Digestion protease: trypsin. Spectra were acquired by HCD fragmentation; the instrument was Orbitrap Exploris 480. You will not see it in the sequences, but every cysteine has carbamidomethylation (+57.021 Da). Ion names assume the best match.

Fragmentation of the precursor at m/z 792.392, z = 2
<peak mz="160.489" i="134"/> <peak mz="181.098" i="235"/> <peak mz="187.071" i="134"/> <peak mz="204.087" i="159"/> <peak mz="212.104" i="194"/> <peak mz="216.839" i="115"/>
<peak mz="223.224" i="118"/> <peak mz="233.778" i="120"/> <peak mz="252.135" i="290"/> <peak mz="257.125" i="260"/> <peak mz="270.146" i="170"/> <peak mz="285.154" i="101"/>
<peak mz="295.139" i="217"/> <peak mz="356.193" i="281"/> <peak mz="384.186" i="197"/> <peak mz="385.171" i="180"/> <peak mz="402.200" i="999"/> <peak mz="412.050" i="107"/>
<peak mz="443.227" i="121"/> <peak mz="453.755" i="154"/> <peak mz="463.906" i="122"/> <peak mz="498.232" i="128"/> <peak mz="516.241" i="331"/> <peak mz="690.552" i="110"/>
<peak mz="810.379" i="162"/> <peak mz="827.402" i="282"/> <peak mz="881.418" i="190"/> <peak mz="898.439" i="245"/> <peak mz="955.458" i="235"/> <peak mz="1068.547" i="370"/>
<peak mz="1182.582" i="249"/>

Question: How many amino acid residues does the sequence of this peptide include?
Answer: A total of 17 residues.

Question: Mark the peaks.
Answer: 187.071 y(2)-NH3+, 212.104 int(NP), 252.135 int(PTA-H2O), 257.125 b(3)+, 270.146 int(PTA), 285.154 int(QGV), 356.193 b(4)+, 384.186 y(4)-H2O+, 385.171 y(4)-NH3+, 402.200 y(4)+, 443.227 b(5)+, 498.232 y(5)-H2O+, 516.241 y(5)+, 810.379 b(9)-NH3+, 827.402 b(9)+, 881.418 b(10)-NH3+, 898.439 b(10)+, 955.458 b(11)+, 1068.547 b(12)+, 1182.582 b(13)+

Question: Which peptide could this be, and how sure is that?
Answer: AQGVSANQAAGINPTAN [0.99]

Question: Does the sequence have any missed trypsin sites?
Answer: Missed cleavages: none.

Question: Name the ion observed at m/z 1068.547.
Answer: m/z 1068.547 is identified as b(12)+, representing the first 12 residues (AQGVSANQAAGI), charge 1+.

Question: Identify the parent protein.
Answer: Uncharacterized protein (RvY_14963-1, A0A1D1W1H0, Ramazzottius varieornatus), residues 267 to 283.